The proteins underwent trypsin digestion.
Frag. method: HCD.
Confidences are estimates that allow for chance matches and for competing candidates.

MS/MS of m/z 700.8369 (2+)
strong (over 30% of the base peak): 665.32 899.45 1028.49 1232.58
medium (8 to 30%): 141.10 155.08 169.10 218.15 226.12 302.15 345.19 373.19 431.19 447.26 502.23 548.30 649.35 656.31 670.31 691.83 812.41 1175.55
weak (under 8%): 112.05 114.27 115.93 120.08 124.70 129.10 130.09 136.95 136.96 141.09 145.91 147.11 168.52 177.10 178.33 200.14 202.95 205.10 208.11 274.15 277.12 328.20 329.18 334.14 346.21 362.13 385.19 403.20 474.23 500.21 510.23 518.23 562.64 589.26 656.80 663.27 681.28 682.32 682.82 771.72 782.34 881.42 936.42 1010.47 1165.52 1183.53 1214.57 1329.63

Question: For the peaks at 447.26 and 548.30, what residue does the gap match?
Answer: Observed difference: 101.04. Matching residue: threonine (T). Residue mass: 101.05.

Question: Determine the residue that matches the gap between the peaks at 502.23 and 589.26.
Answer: Gap of 87.03 observed, consistent with residue mass 87.03 for serine (S).

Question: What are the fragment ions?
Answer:
120.08: imm. F
129.10: y1-H2O+
130.09: y1-NH3+
141.10: a2+
147.11: y1+
155.08: PG internal
169.10: b2+
177.10: GF-CO internal
200.14: y2-H2O+
205.10: GF internal
208.11: b3-H2O+
218.15: y2+
226.12: b3+
277.12: FE internal
302.15: PGF internal
328.20: y3-H2O+
329.18: y3-NH3+
334.14: GFE internal
345.19: a4+
346.21: y3+
373.19: b4+
431.19: PGFE internal
447.26: y4+
474.23: a5+
502.23: b5+
518.23: PGFES internal
548.30: y5+
589.26: b6+
649.35: y6+
656.31: y12-H2O++
656.80: y12-NH3++
665.32: y12++
681.28: PGFESY internal
691.83: p-H2O++
812.41: y7+
899.45: y8+
1010.47: y9-H2O+
1028.49: y9+
1165.52: b11-H2O+
1175.55: y10+
1183.53: b11+
1214.57: y11-H2O+
1232.58: y11+
1329.63: y12+

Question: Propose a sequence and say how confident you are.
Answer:
1) APGFESYTTTQAK, 99%

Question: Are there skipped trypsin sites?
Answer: Count: 0.

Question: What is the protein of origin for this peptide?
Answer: BY PROTMAP: gi|472585603|gb|EMS23154.1| splicing factor U2AF 65 kDa subunit [Rhodosporidium toruloides NP11] gi|647400712|emb|CDR46411.1| RHTO0S12e04170g1_1 [Rhodosporidium toruloides] (FGENESH: predicted gene_14.93, A0A0K3CPQ8, Rhodotorula toruloides), residues 196 to 208 (other genes whose proteins hold it: 1).